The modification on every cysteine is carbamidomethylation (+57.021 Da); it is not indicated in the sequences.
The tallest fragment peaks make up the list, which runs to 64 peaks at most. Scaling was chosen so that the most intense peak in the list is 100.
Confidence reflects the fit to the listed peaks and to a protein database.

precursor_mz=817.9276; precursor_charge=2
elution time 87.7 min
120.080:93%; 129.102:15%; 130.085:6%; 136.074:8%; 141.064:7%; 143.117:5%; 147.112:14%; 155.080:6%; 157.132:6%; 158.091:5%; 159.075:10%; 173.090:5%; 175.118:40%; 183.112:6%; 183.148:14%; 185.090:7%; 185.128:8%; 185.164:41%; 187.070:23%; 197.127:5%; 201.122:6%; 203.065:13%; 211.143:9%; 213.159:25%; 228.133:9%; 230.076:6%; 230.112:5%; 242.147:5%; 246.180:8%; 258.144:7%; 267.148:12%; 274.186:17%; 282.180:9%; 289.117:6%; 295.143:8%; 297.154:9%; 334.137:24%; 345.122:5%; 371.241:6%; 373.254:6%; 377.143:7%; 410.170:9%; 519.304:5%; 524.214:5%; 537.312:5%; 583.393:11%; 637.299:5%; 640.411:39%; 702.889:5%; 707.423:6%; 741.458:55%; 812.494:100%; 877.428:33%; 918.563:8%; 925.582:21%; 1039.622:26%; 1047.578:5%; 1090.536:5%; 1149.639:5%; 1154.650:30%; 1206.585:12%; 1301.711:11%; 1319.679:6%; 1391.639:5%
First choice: GEFFDNLATGPLVVR
P(correct): 0.99
Runners-up: -
Molecular formula: C75H115N19O22
Theoretical neutral mass: 1633.8464 Da
Explained intensity: 73%
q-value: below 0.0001
Explained peaks:
120.080:93% "imm(F)"; 129.102:15% "?"; 130.085:6% "?"; 136.074:8% "?"; 141.064:7% "?"; 143.117:5% "?"; 147.112:14% "?"; 155.080:6% "int GP"; 157.132:6% "int LA-CO"; 158.091:5% "y1-NH3"; 159.075:10% "a2"; 173.090:5% "int AT"; 175.118:40% "y1"; 183.112:6% "?"; 183.148:14% "int PL-CO"; 185.090:7% "?"; 185.128:8% "int LA"; 185.164:41% "int LV-CO"; 187.070:23% "b2"; 197.127:5% "?"; 201.122:6% "?"; 203.065:13% "?"; 211.143:9% "int PL"; 213.159:25% "int LV"; 228.133:9% "int NL"; 230.076:6% "int DN"; 230.112:5% "int ATG"; 242.147:5% "?"; 246.180:8% "?"; 258.144:7% "?"; 267.148:12% "int FF-CO"; 274.186:17% "y2"; 282.180:9% "?"; 289.117:6% "?"; 295.143:8% "int FF"; 297.154:9% "?"; 334.137:24% "b3"; 345.122:5% "?"; 371.241:6% "?"; 373.254:6% "y3"; 377.143:7% "int FDN"; 410.170:9% "int FFD"; 519.304:5% "?"; 524.214:5% "int FFDN"; 537.312:5% "?"; 583.393:11% "y5"; 637.299:5% "?"; 640.411:39% "y6"; 702.889:5% "?"; 707.423:6% "?"; 741.458:55% "y7"; 812.494:100% "y8"; 877.428:33% "?"; 918.563:8% "?"; 925.582:21% "y9"; 1039.622:26% "y10"; 1047.578:5% "?"; 1090.536:5% "?"; 1149.639:5% "?"; 1154.650:30% "y11"; 1206.585:12% "?"; 1301.711:11% "y12"; 1319.679:6% "?"; 1391.639:5% "?"

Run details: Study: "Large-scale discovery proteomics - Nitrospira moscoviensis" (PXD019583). The sample was prepared from Nitrospira moscoviensis. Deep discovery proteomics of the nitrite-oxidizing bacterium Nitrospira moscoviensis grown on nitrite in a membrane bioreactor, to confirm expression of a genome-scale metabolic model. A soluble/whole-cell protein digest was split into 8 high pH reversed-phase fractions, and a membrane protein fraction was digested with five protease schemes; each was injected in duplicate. Sample details: run type: fraction series; strain: M-1; genome: NZ_CP011801.1; material: cells; medium: NOB mineral salts medium with nitrite; setting: membrane bioreactor, steady state; extract: soluble protein fraction, high pH reversed-phase fractionated; fraction: high pH fraction 6. The sample was digested using trypsin. Instrument | Q Exactive.